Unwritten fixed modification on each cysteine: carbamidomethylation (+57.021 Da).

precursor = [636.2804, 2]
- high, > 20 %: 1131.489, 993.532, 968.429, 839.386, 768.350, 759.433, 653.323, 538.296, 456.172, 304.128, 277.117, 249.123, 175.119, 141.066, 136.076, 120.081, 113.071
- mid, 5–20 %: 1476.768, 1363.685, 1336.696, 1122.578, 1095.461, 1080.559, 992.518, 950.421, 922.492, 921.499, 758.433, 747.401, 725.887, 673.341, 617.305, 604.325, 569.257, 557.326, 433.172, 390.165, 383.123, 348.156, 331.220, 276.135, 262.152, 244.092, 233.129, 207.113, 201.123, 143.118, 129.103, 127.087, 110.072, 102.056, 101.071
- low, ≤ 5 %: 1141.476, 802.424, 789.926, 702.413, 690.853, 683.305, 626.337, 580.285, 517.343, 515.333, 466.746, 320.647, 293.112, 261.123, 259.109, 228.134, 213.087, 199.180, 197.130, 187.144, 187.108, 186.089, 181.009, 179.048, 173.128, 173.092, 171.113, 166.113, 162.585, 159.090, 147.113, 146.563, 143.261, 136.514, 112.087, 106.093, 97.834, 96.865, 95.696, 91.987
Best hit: (carb)-PYEADDYLSR
Conf.: moderate
Neutral mass: 1270.546 Da
Assigned peaks: y1 175.119, y2 262.152, y4 538.296, y5 653.323, y6 768.350, y7 839.386, y8 968.429, y9 1131.489, b1 141.066, b2 304.128, b3 433.172, y8-H2O 950.421, a1 113.071, a2 276.135, int. LS-CO 173.128, int. LS 201.123, int. YE 293.112, immonium E 102.056, immonium R-NH3 112.087, immonium Y 136.076

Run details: Organism: Pseudomonas aeruginosa BWHPSA046. Digestion enzyme: trypsin. Instrument of acquisition: Q Exactive Plus. Fragments with a clear isotope pattern were recalculated as singly charged ions.